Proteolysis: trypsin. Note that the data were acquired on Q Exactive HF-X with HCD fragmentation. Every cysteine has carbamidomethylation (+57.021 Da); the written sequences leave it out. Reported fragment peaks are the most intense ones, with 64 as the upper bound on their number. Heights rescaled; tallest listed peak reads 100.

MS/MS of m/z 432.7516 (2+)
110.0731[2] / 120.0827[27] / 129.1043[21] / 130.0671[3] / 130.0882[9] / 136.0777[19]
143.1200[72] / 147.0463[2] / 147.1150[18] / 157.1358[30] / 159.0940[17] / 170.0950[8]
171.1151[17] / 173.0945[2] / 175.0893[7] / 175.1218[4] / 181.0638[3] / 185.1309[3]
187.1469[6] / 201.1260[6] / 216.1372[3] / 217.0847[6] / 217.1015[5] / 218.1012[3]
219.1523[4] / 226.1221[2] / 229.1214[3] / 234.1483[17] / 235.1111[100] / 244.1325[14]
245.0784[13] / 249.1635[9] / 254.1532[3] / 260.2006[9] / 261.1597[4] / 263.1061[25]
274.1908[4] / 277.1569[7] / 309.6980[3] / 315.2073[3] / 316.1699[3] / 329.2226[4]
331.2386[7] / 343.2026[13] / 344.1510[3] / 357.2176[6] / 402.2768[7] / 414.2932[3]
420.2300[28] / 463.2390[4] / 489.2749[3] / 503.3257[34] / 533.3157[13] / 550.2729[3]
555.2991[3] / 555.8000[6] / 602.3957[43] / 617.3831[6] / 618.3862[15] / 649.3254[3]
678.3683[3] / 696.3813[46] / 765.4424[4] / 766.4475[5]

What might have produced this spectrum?
DFVTAAIK (prob. 0.99)

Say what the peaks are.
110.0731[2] ? / 120.0827[27] imm(F) / 129.1043[21] y_1-H2O+ / 130.0671[3] ? / 130.0882[9] y_1-NH3+ / 136.0777[19] ?
143.1200[72] ? / 147.0463[2] ? / 147.1150[18] y_1+ / 157.1358[30] ? / 159.0940[17] ? / 170.0950[8] ?
171.1151[17] ? / 173.0945[2] ? / 175.0893[7] ? / 175.1218[4] ? / 181.0638[3] ? / 185.1309[3] ?
187.1469[6] ? / 201.1260[6] ? / 216.1372[3] ? / 217.0847[6] ? / 217.1015[5] ? / 218.1012[3] ?
219.1523[4] ? / 226.1221[2] int(TAA-H2O) / 229.1214[3] ? / 234.1483[17] ? / 235.1111[100] a_2+ / 244.1325[14] int(TAA)
245.0784[13] ? / 249.1635[9] ? / 254.1532[3] ? / 260.2006[9] y_2+ / 261.1597[4] ? / 263.1061[25] b_2+
274.1908[4] ? / 277.1569[7] ? / 309.6980[3] ? / 315.2073[3] ? / 316.1699[3] ? / 329.2226[4] ?
331.2386[7] y_3+ / 343.2026[13] int(VTAA) / 344.1510[3] ? / 357.2176[6] int(TAAI) / 402.2768[7] y_4+ / 414.2932[3] ?
420.2300[28] ? / 463.2390[4] ? / 489.2749[3] ? / 503.3257[34] y_5+ / 533.3157[13] ? / 550.2729[3] ?
555.2991[3] ? / 555.8000[6] ? / 602.3957[43] y_6+ / 617.3831[6] ? / 618.3862[15] ? / 649.3254[3] ?
678.3683[3] ? / 696.3813[46] ? / 765.4424[4] ? / 766.4475[5] ?

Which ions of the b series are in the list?
b2.

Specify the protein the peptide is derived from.
pyridoxal kinase (thiD, A0A1D2L2T2, Brochothrix thermosphacta), residues 241 to 248; the same sequence is also encoded elsewhere (other genes: 1).

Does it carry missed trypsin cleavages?
Count: 0.